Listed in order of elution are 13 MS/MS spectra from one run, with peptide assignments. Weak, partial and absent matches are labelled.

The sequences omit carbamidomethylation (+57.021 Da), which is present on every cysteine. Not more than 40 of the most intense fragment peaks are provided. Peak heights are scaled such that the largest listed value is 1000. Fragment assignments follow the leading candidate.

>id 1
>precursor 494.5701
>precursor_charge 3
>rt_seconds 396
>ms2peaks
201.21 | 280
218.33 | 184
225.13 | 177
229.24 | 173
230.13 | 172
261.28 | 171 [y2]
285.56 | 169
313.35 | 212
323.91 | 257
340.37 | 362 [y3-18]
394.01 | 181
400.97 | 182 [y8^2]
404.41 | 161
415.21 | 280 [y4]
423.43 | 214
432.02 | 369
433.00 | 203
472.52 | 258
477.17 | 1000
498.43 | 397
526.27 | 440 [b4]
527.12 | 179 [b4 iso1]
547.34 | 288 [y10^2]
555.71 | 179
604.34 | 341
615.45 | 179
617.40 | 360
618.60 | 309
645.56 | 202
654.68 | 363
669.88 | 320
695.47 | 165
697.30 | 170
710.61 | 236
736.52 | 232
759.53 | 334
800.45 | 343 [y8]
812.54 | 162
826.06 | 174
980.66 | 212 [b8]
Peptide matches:
#1 [Gln->pyro-Glu]-QNYHRPSNSGPNK | 0.90

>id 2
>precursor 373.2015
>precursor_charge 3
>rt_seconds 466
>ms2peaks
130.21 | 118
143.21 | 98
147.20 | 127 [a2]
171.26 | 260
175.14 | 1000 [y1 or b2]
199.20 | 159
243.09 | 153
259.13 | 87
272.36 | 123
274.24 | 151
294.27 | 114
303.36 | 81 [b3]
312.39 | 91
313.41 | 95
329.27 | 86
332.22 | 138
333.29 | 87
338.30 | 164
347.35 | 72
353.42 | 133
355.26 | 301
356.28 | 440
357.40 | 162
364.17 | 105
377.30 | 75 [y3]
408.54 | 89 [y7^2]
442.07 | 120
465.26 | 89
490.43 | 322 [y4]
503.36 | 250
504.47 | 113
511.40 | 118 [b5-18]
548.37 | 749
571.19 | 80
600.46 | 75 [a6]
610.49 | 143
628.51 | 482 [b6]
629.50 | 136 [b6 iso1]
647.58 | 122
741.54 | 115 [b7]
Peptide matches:
#1 SSKPEVISDR | 0.50

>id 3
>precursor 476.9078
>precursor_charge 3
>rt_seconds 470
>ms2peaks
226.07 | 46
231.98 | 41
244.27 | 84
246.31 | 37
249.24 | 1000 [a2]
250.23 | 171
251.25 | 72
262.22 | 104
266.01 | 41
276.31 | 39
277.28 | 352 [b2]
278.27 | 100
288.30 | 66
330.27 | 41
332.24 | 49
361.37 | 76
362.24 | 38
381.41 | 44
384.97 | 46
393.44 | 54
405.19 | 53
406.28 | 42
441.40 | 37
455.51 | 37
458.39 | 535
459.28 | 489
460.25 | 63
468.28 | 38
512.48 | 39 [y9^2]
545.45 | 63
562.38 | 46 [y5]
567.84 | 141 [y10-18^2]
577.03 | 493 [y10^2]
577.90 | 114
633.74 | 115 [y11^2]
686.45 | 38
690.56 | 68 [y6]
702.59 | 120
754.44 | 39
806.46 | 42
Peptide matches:
#1 YIESVM[Oxidation]KNETAK | 0.60

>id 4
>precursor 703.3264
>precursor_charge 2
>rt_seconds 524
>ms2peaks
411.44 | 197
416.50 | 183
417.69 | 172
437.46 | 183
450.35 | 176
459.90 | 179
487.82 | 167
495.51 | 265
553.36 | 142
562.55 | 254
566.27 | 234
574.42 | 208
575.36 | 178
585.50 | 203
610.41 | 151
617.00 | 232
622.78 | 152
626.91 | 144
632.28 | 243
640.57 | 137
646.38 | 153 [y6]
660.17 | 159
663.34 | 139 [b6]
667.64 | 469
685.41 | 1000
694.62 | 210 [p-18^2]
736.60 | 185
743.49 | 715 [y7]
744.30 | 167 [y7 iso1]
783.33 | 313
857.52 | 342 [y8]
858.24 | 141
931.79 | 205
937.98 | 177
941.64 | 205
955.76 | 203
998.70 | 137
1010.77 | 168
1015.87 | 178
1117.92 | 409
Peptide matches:
#1 ECTGTNPDASVVR | 0.75

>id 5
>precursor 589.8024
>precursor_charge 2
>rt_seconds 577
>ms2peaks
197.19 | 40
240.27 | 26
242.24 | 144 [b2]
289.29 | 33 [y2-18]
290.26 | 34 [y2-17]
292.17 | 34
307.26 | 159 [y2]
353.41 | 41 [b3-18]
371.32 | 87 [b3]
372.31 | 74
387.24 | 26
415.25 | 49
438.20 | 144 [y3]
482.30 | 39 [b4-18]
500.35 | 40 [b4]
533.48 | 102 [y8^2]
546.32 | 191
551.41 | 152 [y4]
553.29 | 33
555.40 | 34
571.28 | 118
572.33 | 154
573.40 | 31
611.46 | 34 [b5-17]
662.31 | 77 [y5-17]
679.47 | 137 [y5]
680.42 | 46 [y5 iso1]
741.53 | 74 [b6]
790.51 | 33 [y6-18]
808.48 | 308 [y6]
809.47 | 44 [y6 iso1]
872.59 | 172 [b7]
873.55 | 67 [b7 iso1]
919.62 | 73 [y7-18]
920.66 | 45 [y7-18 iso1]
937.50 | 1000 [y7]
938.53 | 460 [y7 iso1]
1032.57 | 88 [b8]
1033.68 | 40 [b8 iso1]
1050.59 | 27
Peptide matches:
#1 IKEEQLMCK | 0.99

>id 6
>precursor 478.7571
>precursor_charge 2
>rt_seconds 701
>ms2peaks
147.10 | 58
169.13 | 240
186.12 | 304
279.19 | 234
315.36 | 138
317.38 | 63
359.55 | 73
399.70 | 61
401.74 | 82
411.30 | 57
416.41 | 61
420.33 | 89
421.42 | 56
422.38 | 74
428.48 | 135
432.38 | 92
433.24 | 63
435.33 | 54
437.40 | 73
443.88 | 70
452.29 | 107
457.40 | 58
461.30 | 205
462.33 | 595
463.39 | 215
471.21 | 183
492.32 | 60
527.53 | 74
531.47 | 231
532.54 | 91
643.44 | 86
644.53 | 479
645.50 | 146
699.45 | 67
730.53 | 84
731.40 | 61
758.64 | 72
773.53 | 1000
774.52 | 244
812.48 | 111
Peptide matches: unidentified

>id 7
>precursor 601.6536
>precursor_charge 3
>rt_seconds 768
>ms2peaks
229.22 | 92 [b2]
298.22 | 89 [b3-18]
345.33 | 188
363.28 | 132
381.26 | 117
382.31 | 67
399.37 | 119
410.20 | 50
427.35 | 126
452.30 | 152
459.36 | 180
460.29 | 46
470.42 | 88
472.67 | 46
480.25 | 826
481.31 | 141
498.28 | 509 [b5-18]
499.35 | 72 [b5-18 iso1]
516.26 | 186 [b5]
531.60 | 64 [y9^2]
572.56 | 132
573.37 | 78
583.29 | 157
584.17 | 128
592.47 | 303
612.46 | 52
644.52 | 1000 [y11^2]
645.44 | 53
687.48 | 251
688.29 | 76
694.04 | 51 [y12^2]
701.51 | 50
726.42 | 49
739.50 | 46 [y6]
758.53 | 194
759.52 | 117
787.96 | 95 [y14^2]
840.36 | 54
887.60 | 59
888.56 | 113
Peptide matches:
#1 EVSTVPEPPQSLNLHR | 0.85

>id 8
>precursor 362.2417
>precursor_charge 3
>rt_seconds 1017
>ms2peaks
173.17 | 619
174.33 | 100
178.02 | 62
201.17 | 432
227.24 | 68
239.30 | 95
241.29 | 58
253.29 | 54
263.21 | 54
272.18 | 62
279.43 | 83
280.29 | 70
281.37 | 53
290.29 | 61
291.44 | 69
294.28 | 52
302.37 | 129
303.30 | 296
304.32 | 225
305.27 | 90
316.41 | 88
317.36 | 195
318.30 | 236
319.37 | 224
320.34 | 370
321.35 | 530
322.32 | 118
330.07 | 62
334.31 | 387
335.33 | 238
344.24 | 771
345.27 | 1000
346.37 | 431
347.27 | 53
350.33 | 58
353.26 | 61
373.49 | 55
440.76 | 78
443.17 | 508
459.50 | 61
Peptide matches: no peptide assigned

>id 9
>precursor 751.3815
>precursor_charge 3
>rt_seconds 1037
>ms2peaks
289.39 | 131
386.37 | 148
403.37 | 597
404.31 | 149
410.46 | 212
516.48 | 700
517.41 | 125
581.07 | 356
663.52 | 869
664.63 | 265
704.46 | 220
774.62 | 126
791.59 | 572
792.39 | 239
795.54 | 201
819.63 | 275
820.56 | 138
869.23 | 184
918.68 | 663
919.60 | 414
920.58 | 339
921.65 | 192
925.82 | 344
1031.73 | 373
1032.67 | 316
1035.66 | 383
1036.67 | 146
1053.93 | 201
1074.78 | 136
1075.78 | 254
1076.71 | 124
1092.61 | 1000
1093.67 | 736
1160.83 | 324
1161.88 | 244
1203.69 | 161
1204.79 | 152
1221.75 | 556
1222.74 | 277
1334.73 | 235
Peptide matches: no peptide assigned

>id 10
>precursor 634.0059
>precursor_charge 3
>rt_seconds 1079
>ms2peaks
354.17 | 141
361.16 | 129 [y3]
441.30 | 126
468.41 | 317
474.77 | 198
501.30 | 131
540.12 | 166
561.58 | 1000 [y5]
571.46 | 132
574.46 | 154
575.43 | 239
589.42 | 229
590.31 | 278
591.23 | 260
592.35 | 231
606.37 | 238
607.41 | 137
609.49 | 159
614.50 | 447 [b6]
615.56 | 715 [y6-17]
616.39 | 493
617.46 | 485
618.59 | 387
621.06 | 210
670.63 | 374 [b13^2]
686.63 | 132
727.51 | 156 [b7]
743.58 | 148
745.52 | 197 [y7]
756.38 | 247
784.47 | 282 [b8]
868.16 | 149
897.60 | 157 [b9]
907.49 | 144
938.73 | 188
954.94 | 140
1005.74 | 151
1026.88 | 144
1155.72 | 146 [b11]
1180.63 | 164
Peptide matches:
#1 ASDKPDLGLEELASLDVK | 0.90

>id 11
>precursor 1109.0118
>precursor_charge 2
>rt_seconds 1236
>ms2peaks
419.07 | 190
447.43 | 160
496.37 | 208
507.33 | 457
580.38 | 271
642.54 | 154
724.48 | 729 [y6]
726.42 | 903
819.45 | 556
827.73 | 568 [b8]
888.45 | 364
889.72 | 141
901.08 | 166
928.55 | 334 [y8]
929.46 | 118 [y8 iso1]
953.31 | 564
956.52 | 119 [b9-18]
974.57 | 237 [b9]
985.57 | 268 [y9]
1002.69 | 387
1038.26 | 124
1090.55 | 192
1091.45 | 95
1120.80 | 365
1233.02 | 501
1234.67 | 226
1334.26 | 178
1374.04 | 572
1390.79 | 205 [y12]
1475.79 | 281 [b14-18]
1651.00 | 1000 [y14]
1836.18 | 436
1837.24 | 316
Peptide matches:
#1 DVPAPSIFFEEGGFPDYAMK | 0.75

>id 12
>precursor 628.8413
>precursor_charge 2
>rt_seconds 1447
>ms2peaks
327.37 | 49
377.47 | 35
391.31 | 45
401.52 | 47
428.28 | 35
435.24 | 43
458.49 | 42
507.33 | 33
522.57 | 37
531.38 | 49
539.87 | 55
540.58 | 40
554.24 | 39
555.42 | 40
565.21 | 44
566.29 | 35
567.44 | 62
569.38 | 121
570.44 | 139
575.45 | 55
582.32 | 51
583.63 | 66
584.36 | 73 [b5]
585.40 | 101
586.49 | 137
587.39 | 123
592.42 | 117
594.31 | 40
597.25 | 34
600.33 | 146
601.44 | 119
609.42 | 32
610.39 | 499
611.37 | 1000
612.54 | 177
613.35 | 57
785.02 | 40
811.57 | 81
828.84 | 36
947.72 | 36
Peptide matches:
#1 QLDNIVGERGR | 0.50

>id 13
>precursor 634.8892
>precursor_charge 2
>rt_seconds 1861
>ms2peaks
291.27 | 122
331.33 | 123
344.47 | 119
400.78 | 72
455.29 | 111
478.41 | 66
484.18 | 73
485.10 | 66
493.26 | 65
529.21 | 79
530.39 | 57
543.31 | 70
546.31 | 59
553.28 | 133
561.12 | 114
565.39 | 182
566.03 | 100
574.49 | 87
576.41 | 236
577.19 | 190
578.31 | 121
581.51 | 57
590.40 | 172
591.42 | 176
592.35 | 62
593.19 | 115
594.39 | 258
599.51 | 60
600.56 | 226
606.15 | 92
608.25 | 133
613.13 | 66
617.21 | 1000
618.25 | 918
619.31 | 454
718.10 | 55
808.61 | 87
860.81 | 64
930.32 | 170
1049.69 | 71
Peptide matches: no peptide assigned

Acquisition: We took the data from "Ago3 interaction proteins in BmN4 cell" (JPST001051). Organism: Bombyx mori. The study looks for proteins that co-immunoprecipitate with the PIWI protein Ago3 in silkworm BmN4 cells, to find a Vasa-like helicase acting in piRNA ping-pong amplification. Lysates prepared with or without 1 mM EDTA were immunoprecipitated with anti-Ago3 antibody and the bound proteins were identified by mass spectrometry. Experimental condition: strain: BmN4; material: cell lysate; extract: anti-Ago3 immunoprecipitate. Peptides were generated by digestion with trypsin. Spectra were acquired by CID fragmentation; the instrument was LTQ Orbitrap Velos. Expect fragment mass errors of up to 0.5 m/z.